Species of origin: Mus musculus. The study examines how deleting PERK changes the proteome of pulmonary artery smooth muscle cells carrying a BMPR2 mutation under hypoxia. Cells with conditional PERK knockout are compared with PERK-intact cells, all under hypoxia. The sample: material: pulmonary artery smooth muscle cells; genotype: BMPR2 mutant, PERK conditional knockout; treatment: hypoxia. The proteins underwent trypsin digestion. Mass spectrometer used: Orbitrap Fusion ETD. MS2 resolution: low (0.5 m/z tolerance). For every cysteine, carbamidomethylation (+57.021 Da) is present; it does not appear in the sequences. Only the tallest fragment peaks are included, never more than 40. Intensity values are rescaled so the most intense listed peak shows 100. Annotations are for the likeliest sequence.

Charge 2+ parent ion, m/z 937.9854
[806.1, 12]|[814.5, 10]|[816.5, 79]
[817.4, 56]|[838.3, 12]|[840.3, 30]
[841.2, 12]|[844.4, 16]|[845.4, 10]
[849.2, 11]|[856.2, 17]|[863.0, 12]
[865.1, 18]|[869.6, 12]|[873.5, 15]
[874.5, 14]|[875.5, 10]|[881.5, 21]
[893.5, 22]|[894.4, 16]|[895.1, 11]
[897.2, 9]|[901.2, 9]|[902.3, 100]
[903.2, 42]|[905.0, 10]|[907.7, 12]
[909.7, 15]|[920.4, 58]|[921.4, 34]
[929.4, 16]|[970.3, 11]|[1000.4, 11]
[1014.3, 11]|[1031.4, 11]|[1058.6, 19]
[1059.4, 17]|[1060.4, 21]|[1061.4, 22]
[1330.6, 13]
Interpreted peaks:
y9	1031.4
y15 2+	869.6
b7	844.4
a7	816.5
b7 isotope	845.4
Shortlist:
1. HLVYESDQNKDGKLTK, probable
Calculated monoisotopic mass: 1873.9534 Da | Precursor error: +1.5 ppm | Bond coverage: 2 of 15 | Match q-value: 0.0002 | Observed mass: 1873.956 Da | Residues the ladder does not order: L2-D7, Q8-K16